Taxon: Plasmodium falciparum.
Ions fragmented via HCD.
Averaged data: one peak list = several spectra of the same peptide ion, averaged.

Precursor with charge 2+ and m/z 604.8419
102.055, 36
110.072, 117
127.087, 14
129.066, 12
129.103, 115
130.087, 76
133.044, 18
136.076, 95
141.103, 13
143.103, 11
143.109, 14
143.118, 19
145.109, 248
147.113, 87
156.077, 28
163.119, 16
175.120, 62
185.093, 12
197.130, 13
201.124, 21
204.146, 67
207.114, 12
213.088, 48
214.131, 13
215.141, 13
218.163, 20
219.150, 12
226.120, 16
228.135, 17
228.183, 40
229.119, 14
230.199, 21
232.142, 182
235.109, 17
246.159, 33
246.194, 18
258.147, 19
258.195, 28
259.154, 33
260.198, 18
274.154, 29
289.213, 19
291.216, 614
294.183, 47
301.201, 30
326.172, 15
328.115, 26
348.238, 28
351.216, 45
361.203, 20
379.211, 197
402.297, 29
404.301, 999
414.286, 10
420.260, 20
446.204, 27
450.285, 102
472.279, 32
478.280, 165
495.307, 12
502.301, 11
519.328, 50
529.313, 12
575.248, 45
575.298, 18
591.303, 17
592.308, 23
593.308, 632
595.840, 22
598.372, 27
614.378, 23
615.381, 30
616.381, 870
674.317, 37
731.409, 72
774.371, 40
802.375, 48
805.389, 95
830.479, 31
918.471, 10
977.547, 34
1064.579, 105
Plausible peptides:
* (itraq4)-SFVDPDIK(itraq4) [99%]
Mods: an iTRAQ 4-plex tag on the N-terminus and an iTRAQ 4-plex tag on K8; Matched intensity: 73%; Protein match: Adenosine deaminase (ADA, Q8IJA9); Residues: 352-359; Residues the ladder does not order: none
Fragment ions:
  404.30 y2
  616.38 y4
  593.31 b4
  291.22 y1
  145.11 tag ion
  379.21 b2
  232.14 b1
  478.28 b3
  450.29 a3
  805.39 b6
  731.41 y5
  204.15 a1
  519.33 y3
  213.09 internal-DP
  351.22 a2
  977.55 y7
  830.48 y6
  598.37 y4-H2O
  328.12 internal-DPD
  595.84 p-H2O++
  201.12 internal-DI-CO
  361.20 b2-H2O
  575.30 b4-H2O
  326.17 internal-PDI
  229.12 internal-DI
  185.09 internal-DP-CO
  502.30 y3-NH3
  918.47 b7